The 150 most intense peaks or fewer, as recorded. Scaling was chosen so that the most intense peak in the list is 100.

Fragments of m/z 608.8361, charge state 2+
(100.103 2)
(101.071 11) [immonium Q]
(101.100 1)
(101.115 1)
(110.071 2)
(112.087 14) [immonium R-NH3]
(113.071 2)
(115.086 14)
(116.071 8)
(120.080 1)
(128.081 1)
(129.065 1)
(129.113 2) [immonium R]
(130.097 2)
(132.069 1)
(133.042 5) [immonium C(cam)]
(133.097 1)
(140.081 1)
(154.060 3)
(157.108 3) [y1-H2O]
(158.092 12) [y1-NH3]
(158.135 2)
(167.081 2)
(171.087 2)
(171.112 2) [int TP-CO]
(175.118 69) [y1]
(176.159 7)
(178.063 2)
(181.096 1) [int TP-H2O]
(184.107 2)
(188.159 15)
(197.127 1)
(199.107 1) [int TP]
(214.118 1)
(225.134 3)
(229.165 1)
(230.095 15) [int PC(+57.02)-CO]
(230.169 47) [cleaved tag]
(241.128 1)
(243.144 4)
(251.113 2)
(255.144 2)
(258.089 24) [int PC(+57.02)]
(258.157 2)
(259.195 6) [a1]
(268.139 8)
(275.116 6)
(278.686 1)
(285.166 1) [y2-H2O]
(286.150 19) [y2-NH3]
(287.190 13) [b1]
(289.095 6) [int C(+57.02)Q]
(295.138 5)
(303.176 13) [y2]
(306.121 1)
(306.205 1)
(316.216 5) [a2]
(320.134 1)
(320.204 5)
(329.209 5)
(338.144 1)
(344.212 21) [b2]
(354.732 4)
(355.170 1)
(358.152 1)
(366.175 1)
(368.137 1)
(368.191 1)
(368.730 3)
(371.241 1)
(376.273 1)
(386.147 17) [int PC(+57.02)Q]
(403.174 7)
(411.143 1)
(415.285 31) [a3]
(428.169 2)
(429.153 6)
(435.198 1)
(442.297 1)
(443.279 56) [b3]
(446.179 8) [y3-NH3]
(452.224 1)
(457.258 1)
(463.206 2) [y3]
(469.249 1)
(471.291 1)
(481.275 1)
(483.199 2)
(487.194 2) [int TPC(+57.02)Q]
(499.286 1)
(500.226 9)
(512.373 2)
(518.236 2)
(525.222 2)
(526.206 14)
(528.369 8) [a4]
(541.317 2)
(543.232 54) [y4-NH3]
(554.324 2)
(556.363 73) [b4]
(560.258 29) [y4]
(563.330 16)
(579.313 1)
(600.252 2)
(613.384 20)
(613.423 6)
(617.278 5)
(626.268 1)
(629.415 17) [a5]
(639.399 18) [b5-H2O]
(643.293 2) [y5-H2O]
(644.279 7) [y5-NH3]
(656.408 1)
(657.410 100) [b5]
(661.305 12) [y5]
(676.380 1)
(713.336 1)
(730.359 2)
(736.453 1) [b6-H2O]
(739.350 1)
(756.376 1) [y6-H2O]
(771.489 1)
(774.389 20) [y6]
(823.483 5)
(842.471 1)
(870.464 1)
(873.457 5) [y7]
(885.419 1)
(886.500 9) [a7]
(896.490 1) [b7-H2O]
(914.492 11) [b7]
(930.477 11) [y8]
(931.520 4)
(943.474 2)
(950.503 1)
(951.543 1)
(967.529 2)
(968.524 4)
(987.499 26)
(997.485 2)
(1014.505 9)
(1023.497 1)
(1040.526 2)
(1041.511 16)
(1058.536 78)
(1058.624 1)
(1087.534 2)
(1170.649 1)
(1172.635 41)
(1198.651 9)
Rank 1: (+229.16)-GGVLTPC(+57.02)QR
Confidence: 0.99
Mods: a TMT 6/10/11-plex tag on the N-terminus and carbamidomethylation on C7 | Chemical formula: C48[13C]4H90N15[15N]O15S | Calculated mass: 1215.6597 Da | Mass error: -1.7 ppm | From protein: Thyroglobulin type-1 domain-containing protein (NEMVEDRAFT_v1g107566, A7S7C0) | Taxon: Nematostella vectensis | Precursor neutral mass: 1215.658 Da | Residues whose order the peaks leave open: none

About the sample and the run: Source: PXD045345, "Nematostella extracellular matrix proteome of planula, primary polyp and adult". In terms of species, the sample is from Nematostella vectensis. The sample: material: decellularized mesoglea (extracellular matrix). Enzyme: trypsin. The mass spectrometer was Q Exactive.